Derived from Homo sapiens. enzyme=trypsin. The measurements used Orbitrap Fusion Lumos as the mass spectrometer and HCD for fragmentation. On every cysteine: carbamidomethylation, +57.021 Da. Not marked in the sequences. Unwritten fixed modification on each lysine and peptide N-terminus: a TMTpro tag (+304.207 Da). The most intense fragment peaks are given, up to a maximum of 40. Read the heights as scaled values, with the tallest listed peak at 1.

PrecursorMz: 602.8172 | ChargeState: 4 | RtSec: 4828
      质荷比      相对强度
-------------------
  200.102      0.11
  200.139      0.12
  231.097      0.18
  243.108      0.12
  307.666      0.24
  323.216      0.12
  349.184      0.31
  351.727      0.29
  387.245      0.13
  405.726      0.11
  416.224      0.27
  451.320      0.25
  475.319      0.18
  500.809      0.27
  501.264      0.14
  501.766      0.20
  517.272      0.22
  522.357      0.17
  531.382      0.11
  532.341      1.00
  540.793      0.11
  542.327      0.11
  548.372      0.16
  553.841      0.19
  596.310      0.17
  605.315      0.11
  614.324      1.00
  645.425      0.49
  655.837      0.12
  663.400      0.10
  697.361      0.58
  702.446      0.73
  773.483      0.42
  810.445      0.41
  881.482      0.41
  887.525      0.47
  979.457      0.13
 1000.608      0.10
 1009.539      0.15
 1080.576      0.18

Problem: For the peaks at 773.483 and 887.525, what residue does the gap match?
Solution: A gap of 114.042 fits asparagine (N), residue mass 114.043.

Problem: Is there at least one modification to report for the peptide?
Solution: Yes. Present: phosphorylation on T15.

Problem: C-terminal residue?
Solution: That is arginine (R).

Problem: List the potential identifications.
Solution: GLGLGANLTEAQALT[Phospho]PTGPSR
Probability: 0.99

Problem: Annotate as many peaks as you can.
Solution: y4-NH3^2 = 200.102 | internal TE = 231.097 | internal GAN = 243.108 | y6^2 = 307.666 | y7-H3PO4^2 = 349.184 | y8-H3PO4^2 = 405.726 | y4 = 416.224 | b2 = 475.319 | y5 = 517.272 | b3 = 532.341 | y11-H3PO4^2 = 540.793 | y6-H2O = 596.310 | y12-H3PO4^2 = 605.315 | y6 = 614.324 | b4 = 645.425 | y13-H3PO4^2 = 655.837 | y7-H3PO4 = 697.361 | b5 = 702.446 | b6 = 773.483 | y8-H3PO4 = 810.445 | y9-H3PO4 = 881.482 | b7 = 887.525 | y9 = 979.457 | b8 = 1000.608 | y10-H3PO4 = 1009.539 | y11-H3PO4 = 1080.576

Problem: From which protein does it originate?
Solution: G-patch domain and KOW motifs-containing protein (GPKOW, Q92917), residues 202 to 222.

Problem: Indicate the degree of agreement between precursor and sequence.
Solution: Taking 602.8181 as the calculated m/z, the error equals -1.5 ppm.

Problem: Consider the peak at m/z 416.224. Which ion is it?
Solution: At m/z 416.224 the ion is y4, which denotes the last 4 residues (GPSR), charge 1+.

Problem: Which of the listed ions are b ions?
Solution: b2, b3, b4, b5, b6, b7 and b8.